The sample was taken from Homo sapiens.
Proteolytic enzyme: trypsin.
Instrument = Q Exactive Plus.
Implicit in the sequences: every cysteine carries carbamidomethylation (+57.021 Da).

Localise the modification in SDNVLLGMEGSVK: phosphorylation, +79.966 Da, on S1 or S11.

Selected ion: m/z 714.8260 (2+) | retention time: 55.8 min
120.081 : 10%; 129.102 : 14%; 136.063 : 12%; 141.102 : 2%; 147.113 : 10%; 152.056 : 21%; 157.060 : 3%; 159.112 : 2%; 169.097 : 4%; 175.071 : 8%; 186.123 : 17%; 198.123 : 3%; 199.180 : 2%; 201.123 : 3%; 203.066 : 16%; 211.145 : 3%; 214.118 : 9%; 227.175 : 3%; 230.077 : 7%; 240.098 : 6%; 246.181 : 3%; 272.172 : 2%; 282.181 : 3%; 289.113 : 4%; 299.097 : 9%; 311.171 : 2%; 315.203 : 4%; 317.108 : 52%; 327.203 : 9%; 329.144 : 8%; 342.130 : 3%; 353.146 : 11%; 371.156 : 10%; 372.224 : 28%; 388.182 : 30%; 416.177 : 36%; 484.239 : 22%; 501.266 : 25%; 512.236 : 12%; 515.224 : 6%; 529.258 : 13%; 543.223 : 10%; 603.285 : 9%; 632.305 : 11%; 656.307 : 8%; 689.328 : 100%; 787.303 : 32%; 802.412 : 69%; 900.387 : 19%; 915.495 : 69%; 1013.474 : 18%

S11, not S1, is consistent with b3 at 317.108, b4 at 416.177 and y7 at 787.303. Answer: S11 (SDNVLLGMEGS[Phospho]VK).

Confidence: 0.99
What each peak is:
  129.102 y1-18
  147.113 y1
  175.071 a2
  186.123 int(NV-28)
  199.180 int(LL-28)
  203.066 b2
  214.118 int(NV)
  227.175 int(LL)
  230.077 int(DN)
  246.181 y2
  289.113 a3
  299.097 b3-18
  315.203 y3-98
  317.108 b3
  327.203 int(NVL)
  329.144 int(DNV)
  372.224 y4-98
  388.182 a4
  416.177 b4
  501.266 y5-98
  512.236 b5-17
  529.258 b5
  632.305 y6-98
  689.328 y7-98
  787.303 y7
  802.412 y8-98
  900.387 y8
  915.495 y9-98
  1013.474 y9